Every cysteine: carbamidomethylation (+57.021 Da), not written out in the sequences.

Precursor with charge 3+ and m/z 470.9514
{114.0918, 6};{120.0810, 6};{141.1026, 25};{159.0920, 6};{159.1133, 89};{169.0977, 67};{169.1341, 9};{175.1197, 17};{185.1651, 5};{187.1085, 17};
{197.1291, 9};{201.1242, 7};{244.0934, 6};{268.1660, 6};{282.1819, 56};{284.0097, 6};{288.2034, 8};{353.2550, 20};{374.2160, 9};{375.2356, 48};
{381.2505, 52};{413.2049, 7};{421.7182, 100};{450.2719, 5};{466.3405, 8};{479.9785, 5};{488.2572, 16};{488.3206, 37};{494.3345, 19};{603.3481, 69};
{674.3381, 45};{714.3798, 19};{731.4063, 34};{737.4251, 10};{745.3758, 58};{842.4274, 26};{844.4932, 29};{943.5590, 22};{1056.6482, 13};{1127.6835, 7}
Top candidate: SVPAIVLQDLSLR (99%)
Calculated monoisotopic mass: 1409.8242 Da
Bond coverage: 11 of 12
Protein match: Synaptotagmin-12 (SYT12, Q8IV01)
Precursor neutral mass: 1409.832 Da
Residues whose order the peaks leave open: S1-V2
Fragment assignments: 159.1133 [a2]; 603.3481 [y5]; 169.0977 [b2-18]; 282.1819 [int(PAI)]; 381.2505 [int(VPAI)]; 375.2356 [y3]; 488.3206 [y4]; 731.4063 [y6]; 844.4932 [y7]; 943.5590 [y8]; 714.3798 [y6-17]; 494.3345 [int(PAIVL)]; 187.1085 [b2]; 175.1197 [y1]; 1056.6482 [y9]; 169.1341 [int(VP-28)]; 197.1291 [int(VP)]; 288.2034 [y2]; 201.1242 [int(LS)]; 1127.6835 [y10]; 268.1660 [int(VPA)]; 244.0934 [int(QD)]; 450.2719 [b5-18]

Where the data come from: The sample material stems from Homo sapiens. Acquired with HCD fragmentation.